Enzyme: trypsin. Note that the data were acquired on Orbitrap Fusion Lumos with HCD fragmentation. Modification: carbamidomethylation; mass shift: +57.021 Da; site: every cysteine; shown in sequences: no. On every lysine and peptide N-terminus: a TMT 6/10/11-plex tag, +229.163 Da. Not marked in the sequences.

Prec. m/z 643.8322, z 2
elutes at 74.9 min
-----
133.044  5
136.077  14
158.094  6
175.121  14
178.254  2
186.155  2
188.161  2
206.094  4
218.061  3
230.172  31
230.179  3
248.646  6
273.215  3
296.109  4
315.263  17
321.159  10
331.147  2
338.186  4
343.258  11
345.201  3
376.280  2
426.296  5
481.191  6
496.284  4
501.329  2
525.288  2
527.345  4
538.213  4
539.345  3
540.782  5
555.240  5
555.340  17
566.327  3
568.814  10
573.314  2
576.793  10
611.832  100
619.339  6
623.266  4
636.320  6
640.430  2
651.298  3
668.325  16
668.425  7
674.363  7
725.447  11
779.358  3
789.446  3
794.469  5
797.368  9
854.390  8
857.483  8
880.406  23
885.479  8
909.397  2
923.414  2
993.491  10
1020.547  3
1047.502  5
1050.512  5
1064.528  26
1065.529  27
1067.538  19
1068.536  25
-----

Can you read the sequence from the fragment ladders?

Precursor neutral mass is 1285.650 Da (m/z 643.8322, charge state 2+).

y ladder as read from the C-terminus, with water plus a proton (19.018) as the base:
y1 175.121: +156.103 = R
y2 338.186: +163.065 = Y
y4 555.240: +217.054 = perhaps C(+57.02) + G (order unknown)
y5 668.325: +113.085 = L/I
y6 797.368: +129.043 = E
How far from the last y ion to MH+? 489.29 = perhaps L/I + M(+15.99), or P + Y, after taking off the terminal +229.16 (order unknown)

b series (read from the N-terminus; start 1.007, a proton):
b1 343.258: +342.251 = L/I with the terminal +229.16
b3 619.339: +276.081 = perhaps E + M(+15.99) (order unknown)
b5 789.446: +170.107 = perhaps A + V, or G + L/I (order unknown)
Remaining mass between the last b ion and MH+ - H2O: 479.20 = unidentified residues

Given the precursor mass, the b ion at 343.258 and the y ion at 797.368 break bonds that are 147.04 apart: M(+15.99)
Given the precursor mass, the b ion at 789.446 and the y ion at 555.240 break bonds that are 57.02 apart: G
Given the precursor mass, the b ion at 789.446 and the y ion at 338.186 break bonds that are 160.03 apart: C(+57.02)

The match is LM[Oxidation]EIGCYR (calculated mass 1285.636 Da). These steps cannot tell L from I.

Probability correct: 99%
Fragment annotation: y1 (175.121), y2 (338.186), y4 (555.240), y5 (668.325), y6 (797.368), b1 (343.258), b3 (619.339), b5 (789.446), y1-NH3 (158.094), y2-NH3 (321.159), y3-NH3 (481.191), y4-NH3 (538.213), y5-NH3 (651.298), y6-H2O (779.358), y7-CH4SO (880.406), b2-CH4SO (426.296), b3-CH4SO (555.340), b4-CH4SO (668.425), b5-CH4SO (725.447), b6-CH4SO (885.479), a1 (315.263), parent-CH4SO++ (611.832), int. IGC (331.147), imm(C(cam)) (133.044), imm(Y) (136.077), whole tag (230.172)